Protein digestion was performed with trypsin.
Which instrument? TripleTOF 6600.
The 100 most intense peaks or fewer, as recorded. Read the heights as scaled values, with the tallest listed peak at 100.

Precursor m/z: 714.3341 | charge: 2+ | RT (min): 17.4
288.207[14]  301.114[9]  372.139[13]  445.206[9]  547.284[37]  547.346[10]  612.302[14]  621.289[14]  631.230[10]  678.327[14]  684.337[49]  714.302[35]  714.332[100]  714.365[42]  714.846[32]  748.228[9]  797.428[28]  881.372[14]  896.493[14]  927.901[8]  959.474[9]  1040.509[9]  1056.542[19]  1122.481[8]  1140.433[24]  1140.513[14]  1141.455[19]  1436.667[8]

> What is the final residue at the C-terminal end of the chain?
Arginine, symbol R.

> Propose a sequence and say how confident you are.
DANAC(+57.02)VIHGSDLR
Confidence: confident, 99%
Other possibilities: none

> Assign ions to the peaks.
288.21 [y2], 547.28 [y5], 684.34 [y6], 797.43 [y7], 896.49 [y8], 1056.54 [y9], 301.11 [b3], 612.30 [y11-18^2+], 1122.48 [b11-18]

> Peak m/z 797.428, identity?
m/z 797.428 = y7; the last 7 residues (IHGSDLR), charge 1+.

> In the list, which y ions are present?
y2, y5, y6, y7, y8 and y9.

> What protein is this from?
Na(+)/K(+)-exchanging ATPase (T265_14207, A0A074ZE69), residues 649 to 661; the same sequence is also encoded elsewhere (other genes: 1).